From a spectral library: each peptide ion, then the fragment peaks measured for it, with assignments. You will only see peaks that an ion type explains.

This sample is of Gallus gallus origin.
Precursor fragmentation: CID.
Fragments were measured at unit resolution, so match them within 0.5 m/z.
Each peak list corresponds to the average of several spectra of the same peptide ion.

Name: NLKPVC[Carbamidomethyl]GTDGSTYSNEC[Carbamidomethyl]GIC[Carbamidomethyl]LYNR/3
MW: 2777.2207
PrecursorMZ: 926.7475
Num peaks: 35
289.20 7 y2
452.30 23 y3
565.40 20 y4
693.50 6 y11^2
725.40 100 y5
726.40 30 y5 isotope
775.00 7 y12^2
798.20 6 b15^2
838.50 7 y6
862.60 20 b16^2
895.50 27 y7
896.50 11 y7 isotope
985.40 7 b9
1018.70 26 b19-H2O^2
1027.70 35 b19^2
1055.50 29 y8
1056.50 12 y8 isotope
1098.70 7 b20-H2O^2
1107.70 10 b20^2
1114.20 5 y19^2
1155.30 12 b21-H2O^2 or y20-NH3^2
1164.20 19 b21^2
1184.50 10 y9
1185.50 5 y9 isotope
1212.30 27 y21^2
1230.50 6 b12
1236.80 12 b22-H2O^2
1245.80 21 b22^2
1276.30 10 y22^2
1298.50 9 y10
1299.60 5 y10 isotope
1302.70 11 b23^2
1385.60 15 y11
1386.60 9 y11 isotope
1393.60 7 b13
Estimated probability: 0.99

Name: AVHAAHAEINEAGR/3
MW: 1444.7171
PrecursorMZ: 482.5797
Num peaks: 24
280.30 2 a3
290.20 4 b3-H2O
303.30 7 y3
308.20 5 b3
329.90 6 b7^2
394.40 21 b8^2
426.00 100 y12^3
430.30 2 y8^2
450.90 11 b9^2
507.90 5 b10^2
534.30 5 y10^2
546.30 18 y5
547.40 4 y5 isotope
570.00 23 y11^2
572.50 7 b11^2
587.30 5 b6
588.30 1 b6 isotope
638.50 42 y12^2
658.40 1 b7
659.40 11 y6
660.40 4 y6 isotope
788.40 6 y7
789.50 2 y7 isotope
859.60 3 y8
Estimated probability: 0.99

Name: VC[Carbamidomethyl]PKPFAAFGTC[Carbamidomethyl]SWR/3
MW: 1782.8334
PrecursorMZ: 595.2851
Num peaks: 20
260.20 25 b2
357.10 21 b3
361.40 15 y2
436.30 32 b8^2
448.40 100 y3
449.50 16 y3 isotope
457.40 26 y7^2 or a4
565.30 13 b5-NH3
608.40 13 y4
709.50 16 y5
748.50 41 y6-H2O
749.40 17 y6-H2O isotope
763.10 94 y13^2
766.50 47 y6
767.60 17 y6 isotope
800.60 14 b7
805.60 22 b14^2
871.40 57 b8
872.50 14 b8 isotope
1018.70 22 b9
Estimated probability: 0.99

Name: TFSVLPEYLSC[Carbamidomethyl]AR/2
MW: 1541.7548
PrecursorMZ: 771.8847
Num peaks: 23
318.20 3 b3-H2O
406.30 3 y3
417.10 6 b4-H2O
493.30 8 y4
494.30 1 y4 isotope
498.50 3 y8^2
520.30 3 a5
530.20 15 b5-H2O
531.30 2 b5-H2O isotope
548.20 11 b5
549.30 2 b5 isotope
554.90 2 y9^2
606.40 3 y5
648.00 4 y11^2
995.50 100 y8
996.50 30 y8 isotope
1050.40 3 b9
1051.40 1 b9 isotope
1108.50 17 y9
1207.60 3 y10
1208.70 1 y10 isotope
1294.60 5 y11
1295.70 2 y11 isotope
Estimated probability: 0.99

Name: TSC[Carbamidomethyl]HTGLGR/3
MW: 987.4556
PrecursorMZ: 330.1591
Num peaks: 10
161.10 9 a2
189.00 18 b2
252.20 6 y5^2
320.90 4 y6^2
324.20 80 precursor-H2O^3
391.90 46 y7-H2O^2
400.90 100 y7^2
402.40 5 y4
435.40 19 y8-H2O^2
444.40 45 y8^2
Estimated probability: 0.99

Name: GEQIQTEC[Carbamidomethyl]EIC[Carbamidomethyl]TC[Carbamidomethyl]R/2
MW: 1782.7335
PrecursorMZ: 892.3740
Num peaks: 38
315.10 9 b3
335.20 9 y2
428.20 11 b4
436.30 22 y3
596.30 100 y4
597.30 19 y4 isotope
657.20 5 b6
669.80 5 y10-H2O^2
709.40 23 y5
726.50 8 y11-H2O^2
768.40 12 b7-H2O
786.30 12 b7
799.30 10 y12^2
838.20 35 y6
839.30 6 y6 isotope
929.40 5 b8-NH3
998.40 49 y7
999.40 20 y7 isotope
1058.30 5 b9-NH3
1075.40 8 b9
1127.40 28 y8
1128.40 11 y8 isotope
1170.40 18 b10-H2O
1171.40 15 b10-H2O isotope
1188.40 46 b10
1189.50 18 b10 isotope
1228.40 59 y9
1229.50 25 y9 isotope
1330.40 5 b11-H2O
1338.40 12 y10-H2O
1339.50 14 y10-NH3
1348.30 18 b11
1349.50 8 b11 isotope
1356.50 30 y10
1357.50 15 y10 isotope
1449.50 5 b12
1469.60 8 y11
1609.60 7 b13
Estimated probability: 0.99